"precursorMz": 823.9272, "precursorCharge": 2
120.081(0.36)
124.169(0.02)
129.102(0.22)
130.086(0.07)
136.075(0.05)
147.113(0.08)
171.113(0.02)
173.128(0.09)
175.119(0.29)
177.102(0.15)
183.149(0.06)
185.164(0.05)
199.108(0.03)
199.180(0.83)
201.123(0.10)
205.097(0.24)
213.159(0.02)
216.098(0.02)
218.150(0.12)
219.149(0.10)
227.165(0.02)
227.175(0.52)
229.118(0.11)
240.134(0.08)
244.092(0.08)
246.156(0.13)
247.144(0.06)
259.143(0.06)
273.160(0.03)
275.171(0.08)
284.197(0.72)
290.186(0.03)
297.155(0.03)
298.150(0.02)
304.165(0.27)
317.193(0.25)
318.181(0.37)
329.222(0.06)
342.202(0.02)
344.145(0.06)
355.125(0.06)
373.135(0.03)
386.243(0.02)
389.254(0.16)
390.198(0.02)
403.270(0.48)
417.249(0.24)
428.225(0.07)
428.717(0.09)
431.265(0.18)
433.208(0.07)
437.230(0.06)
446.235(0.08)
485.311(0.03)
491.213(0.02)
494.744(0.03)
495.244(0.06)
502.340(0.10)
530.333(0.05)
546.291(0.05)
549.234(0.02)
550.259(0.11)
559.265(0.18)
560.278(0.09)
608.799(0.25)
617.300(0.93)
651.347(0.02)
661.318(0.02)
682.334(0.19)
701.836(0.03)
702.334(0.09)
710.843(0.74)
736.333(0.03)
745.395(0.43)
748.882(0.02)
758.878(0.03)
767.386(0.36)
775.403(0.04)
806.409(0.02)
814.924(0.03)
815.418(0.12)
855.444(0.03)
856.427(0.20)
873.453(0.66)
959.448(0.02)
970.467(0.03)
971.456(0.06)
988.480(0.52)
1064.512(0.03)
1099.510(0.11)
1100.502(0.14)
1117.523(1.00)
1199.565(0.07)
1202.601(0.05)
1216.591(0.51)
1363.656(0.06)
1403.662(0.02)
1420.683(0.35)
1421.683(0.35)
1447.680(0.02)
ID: ILGFVEDQKGNEAAR (0.99)
Share of listed intensity explained: 88%
Backbone bonds with an ion: 14 of 14
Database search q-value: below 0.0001
Neutral mass: 1645.840 Da
Residues whose order the peaks leave open: none
Interpreted peaks: 120.081 imm F, 171.113 int LG, 175.119 y1, 177.102 int GF-CO, 199.180 a2, 201.123 int VE-CO, 205.097 int GF, 216.098 int DQ-CO, 219.149 int FV-CO, 227.175 b2, 229.118 int VE, 244.092 int DQ, 246.156 y2, 247.144 int FV, 284.197 b3, 304.165 int GFV, 317.193 y3, 318.181 int LGF, 344.145 int VED, 355.125 int EDQ-H2O, 373.135 int EDQ, 403.270 a4, 417.249 int LGFV, 428.225 y4-H2O, 428.717 y8-NH3(2+), 431.265 b4, 433.208 int GFVE, 437.230 y8(2+), 446.235 y4, 491.213 int FVED, 494.744 y9(2+), 502.340 a5, 530.333 b5, 550.259 y10-H2O(2+), 559.265 y10(2+), 560.278 y5, 608.799 y11(2+), 617.300 y6, 682.334 y12(2+), 701.836 y13-H2O(2+), 702.334 y13-NH3(2+), 710.843 y13(2+), 745.395 y7, 758.878 y14-NH3(2+), 767.386 y14(2+), 814.924 precursor-H2O(2+), 815.418 precursor-NH3(2+), 855.444 y8-H2O, 856.427 y8-NH3, 873.453 y8, 970.467 y9-H2O, 971.456 y9-NH3, 988.480 y9, 1099.510 y10-H2O, 1100.502 y10-NH3, 1117.523 y10, 1199.565 y11-NH3, 1216.591 y11, 1363.656 y12, 1403.662 y13-NH3, 1420.683 y13, 1421.683 y13 isotope

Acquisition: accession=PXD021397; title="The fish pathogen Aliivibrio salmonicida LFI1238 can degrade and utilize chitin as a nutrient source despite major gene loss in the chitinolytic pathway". Species sampled: Aliivibrio salmonicida LFI1238. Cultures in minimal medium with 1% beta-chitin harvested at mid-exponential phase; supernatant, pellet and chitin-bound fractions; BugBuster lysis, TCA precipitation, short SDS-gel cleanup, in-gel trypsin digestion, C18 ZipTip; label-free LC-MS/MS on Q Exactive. Cleavage enzyme: trypsin. Recorded with HCD fragmentation (instrument: Q Exactive).